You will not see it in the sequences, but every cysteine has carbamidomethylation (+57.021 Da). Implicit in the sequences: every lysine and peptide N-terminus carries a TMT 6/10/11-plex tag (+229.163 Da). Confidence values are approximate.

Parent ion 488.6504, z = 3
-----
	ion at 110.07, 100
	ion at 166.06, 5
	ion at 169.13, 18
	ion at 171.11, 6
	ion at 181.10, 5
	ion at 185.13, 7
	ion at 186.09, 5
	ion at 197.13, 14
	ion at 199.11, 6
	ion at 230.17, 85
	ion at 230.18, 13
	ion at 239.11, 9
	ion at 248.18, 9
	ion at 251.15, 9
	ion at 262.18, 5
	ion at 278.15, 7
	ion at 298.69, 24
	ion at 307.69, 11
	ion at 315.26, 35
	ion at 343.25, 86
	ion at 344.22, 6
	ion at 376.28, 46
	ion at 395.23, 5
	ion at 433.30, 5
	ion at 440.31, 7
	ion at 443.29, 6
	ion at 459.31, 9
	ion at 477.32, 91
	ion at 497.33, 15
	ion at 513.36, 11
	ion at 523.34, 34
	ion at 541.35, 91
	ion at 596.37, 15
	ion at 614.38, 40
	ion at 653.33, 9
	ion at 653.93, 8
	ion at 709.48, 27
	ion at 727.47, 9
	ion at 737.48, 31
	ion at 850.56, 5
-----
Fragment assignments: y1 (376.28), y2 (477.32), y3 (614.38), y3++ (307.69), y4 (727.47), b1 (343.25), b2 (440.31), b3 (541.35), b5 (737.48), b6 (850.56), y2-H2O (459.31), y3-H2O (596.37), y3-H2O++ (298.69), b3-H2O (523.34), a1 (315.26), a3 (513.36), a5 (709.48), internal PV-CO (169.13), internal PT-CO (171.11), internal PT-H2O (181.10), internal PV (197.13), internal PT (199.11), internal HT (239.11), internal IH (251.15), internal PTPV (395.23), Imm-H (110.07), intact tag (230.17)
Putative IDs:
1. IPTPVIHTK, confident, 99%
Mods: only the fixed ones | Formula: C63[13C]8H120N14[15N]2O16 | Theoretical neutral mass: 1462.9277 Da | Matched intensity: 89% | Protein's organism: Homo sapiens | Stretches of unproven order: P4-V5

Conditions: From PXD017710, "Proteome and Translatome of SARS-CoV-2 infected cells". Taxonomy: Homo sapiens. Experimental condition: run type: fraction series; material: cells; fraction: 7. Proteolysis: trypsin. Spectra from Q Exactive HF, fragmentation method HCD.